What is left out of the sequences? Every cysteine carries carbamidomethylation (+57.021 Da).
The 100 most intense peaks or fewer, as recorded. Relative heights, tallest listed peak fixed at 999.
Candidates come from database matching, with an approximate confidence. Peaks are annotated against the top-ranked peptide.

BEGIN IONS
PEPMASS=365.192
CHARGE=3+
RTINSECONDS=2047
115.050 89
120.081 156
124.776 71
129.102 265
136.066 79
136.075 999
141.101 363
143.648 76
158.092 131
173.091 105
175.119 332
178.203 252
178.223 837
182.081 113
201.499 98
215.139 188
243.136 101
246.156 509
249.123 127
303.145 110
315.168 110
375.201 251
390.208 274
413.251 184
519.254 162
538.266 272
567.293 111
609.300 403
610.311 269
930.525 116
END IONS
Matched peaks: 175.119 y1, 246.156 y2, 375.201 y3, 538.266 y4, 609.300 y5, 243.136 b2, 158.092 y1-NH3, 215.139 a2, 136.075 imm. Y
ID: LEK[+114.0429]AYEAR, confident
Intensity explained: 45%; Bonds covered: 6 of 7; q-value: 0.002; Species: Homo sapiens; Measured neutral mass: 1092.554 Da; Order taken from the database: L1-E2

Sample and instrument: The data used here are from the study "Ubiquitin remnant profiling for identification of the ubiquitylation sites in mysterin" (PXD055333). Sample species: Homo sapiens. Conditions of this sample: strain: HEK293T; material: cells; genotype: mysterin RING finger mutant (H4014N) overexpression; extract: K-ε-GG ubiquitin remnant peptide enrichment. Digestion: trypsin. The mass spectrometer used was Orbitrap Fusion Lumos, with HCD as the fragmentation method.